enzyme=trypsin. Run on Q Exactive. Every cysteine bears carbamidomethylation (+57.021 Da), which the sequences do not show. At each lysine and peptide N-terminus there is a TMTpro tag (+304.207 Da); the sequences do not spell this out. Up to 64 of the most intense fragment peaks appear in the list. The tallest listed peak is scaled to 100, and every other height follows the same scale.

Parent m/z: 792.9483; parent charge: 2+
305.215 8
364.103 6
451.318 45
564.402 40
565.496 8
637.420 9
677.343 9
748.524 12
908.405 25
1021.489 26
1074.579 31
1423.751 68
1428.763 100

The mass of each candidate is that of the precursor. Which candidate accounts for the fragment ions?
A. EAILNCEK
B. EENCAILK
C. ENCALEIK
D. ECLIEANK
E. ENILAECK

B. b and y ions with a match: 1 for A, 6 for B, 3 for C, 1 for D and 1 for E.

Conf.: 0.99
Peak annotations:
  305.215 intact tag
  451.318 y1+
  564.402 y2+
  677.343 b3+
  748.524 y4+
  908.405 b5+
  1021.489 b6+